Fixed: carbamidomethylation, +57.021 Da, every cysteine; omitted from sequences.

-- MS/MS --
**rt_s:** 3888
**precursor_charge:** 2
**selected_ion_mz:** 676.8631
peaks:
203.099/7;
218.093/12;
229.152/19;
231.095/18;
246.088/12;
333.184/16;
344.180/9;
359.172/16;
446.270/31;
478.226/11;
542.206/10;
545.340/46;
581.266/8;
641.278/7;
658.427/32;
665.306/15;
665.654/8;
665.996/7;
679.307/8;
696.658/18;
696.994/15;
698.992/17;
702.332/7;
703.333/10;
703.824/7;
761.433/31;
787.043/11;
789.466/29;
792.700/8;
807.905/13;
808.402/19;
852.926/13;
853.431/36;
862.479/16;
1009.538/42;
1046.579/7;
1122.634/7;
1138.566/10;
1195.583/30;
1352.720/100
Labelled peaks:
m/z 333.184: y3 +TGR
m/z 761.433: y7
m/z 862.479: y8 +T
m/z 1009.538: y9 +F
m/z 1122.634: y10 +I
m/z 231.095: b2 +TE
m/z 344.180: b3 +I
m/z 203.099: a2
m/z 1352.720: p
Proposed sequence: TEIFTPIFATGR (prob. 90%)
Modifications: none
Molecular formula: C63H97N15O18
Theoretical neutral mass: 1351.7136 Da
Error: -1.4 ppm
Bond coverage: 5 of 11
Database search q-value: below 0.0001
Precursor neutral mass: 1351.712 Da

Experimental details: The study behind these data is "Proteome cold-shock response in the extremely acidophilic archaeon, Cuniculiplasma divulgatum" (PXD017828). The sample was obtained from Cuniculiplasma divulgatum. Sample details: strain: S5 (JCM 30642T); material: cells; medium: modified DSMZ medium 88. Proteins were cut into peptides with trypsin.